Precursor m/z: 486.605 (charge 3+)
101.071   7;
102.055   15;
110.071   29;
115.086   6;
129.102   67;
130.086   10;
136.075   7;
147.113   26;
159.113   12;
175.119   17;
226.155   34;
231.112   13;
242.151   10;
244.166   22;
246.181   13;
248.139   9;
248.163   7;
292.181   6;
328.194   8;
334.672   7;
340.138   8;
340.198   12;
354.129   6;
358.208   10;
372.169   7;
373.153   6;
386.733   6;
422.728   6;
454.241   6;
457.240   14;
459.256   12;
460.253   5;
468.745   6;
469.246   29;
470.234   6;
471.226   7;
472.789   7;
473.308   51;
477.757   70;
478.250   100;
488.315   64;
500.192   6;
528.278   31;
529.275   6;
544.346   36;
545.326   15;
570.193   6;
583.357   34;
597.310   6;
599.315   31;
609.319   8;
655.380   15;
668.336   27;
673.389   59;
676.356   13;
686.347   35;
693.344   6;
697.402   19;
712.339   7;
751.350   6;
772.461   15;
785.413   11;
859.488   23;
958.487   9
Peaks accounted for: 147.113 = y1, 248.163 = y2, 473.308 = y4, 544.346 = y5, 673.389 = y6, 772.461 = y7, 386.733 = y7++, 859.488 = y8, 457.240 = b5, 528.278 = b6, 599.315 = b7, 686.347 = b8, 785.413 = b9, 129.102 = y1-H2O, 130.086 = y1-NH3, 655.380 = y6-H2O, 328.194 = y6-H2O++, 668.336 = b8-H2O, 334.672 = b8-H2O++, 597.310 = b13-NH3++, 102.055 = E immonium
Matches: {"KAAADAASVEAPKTK": "99%"}
Modifications: none | Chemical formula: C62H108N18O22 | Theoretical neutral mass: 1456.7886 Da | Intensity explained: 42% | Protein's organism: Akkermansia muciniphila | Measured neutral mass: 1456.793 Da

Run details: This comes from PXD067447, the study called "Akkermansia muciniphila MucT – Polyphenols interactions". Sample origin: Akkermansia muciniphila ATCC BAA-835. Enzyme: trypsin. MS instrument: Orbitrap Exploris 480 | fragmentation: HCD.